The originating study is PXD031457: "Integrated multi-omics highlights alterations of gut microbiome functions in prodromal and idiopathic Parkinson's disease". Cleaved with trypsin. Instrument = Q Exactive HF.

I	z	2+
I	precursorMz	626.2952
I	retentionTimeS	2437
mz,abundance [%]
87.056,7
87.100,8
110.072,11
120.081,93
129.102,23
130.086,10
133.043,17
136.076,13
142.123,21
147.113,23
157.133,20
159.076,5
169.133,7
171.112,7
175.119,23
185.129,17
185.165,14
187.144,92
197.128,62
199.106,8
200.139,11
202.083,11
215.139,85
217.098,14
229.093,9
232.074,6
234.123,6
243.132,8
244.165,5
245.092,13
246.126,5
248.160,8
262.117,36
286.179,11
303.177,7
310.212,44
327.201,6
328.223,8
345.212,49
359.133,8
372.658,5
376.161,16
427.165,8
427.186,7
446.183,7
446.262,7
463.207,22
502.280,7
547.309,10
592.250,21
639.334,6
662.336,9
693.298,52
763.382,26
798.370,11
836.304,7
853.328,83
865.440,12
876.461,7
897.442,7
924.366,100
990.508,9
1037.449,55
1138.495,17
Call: ITLAC(+57.02)TEC(+57.02)QR
Assignment confidence: 99%
Close rivals: none
Modifications: carbamidomethylation on C5 and carbamidomethylation on C8 | Theoretical neutral mass: 1250.5747 Da | Cleavages seen: 9 of 9 | Neutral mass: 1250.576 Da | Order taken from the database: none
Ions assigned:
133.043: immonium C(cam)
157.133: internal-LA-CO
175.119: y(1)
185.129: internal-LA
187.144: a(2)
197.128: b(2)-H2O
215.139: b(2)
232.074: internal-AC(+57.02)
303.177: y(2)
310.212: b(3)-H2O
328.223: b(3)
427.165: y(6)^2
446.183: y(3)-NH3
463.207: y(3)
592.250: y(4)
693.298: y(5)
836.304: y(6)-NH3
853.328: y(6)
924.366: y(7)
1037.449: y(8)
1138.495: y(9)